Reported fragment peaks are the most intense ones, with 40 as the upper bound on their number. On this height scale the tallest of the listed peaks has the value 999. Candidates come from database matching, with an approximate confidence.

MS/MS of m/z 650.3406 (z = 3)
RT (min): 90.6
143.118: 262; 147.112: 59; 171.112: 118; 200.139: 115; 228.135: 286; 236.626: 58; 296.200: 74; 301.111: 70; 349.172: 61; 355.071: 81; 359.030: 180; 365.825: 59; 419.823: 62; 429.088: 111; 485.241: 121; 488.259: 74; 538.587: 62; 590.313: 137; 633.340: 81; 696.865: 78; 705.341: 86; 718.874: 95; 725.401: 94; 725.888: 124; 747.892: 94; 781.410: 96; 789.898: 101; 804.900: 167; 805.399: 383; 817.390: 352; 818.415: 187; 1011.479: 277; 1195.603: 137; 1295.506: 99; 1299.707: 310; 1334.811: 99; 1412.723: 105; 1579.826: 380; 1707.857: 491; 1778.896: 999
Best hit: GLAEEGYRVAVVDIQSDK [0.99]
Formula: C84H137N23O30; Backbone bonds with an ion: 7 of 17; Precursor neutral mass: 1948.000 Da; Order not fixed by the main ion series: G1-L2, E5-V12, I14-Q15, S16-D17
Ions assigned:
  143.118 a2
  147.112 y1
  171.112 b2
  349.172 y3
  590.313 y5
  705.341 y6
  789.898 y14^2
  1707.857 y15
  1778.896 y16

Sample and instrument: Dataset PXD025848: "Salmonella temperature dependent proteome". Species of origin: Salmonella enterica subsp. enterica serovar Typhimurium str. 14028S. The study examines how Salmonella Typhimurium adapts its proteome to growth outside the host, combining nutrient-rich (LB) or minimal (PCN) medium with growth temperatures from 8 °C to 37 °C. Whole-cell lysates of wild-type cultures at late-log phase were analysed by label-free quantification, with three biological replicates per condition. Each lower temperature was compared with 37 °C in the same medium. Digested with trypsin. MS/MS acquired on Q Exactive.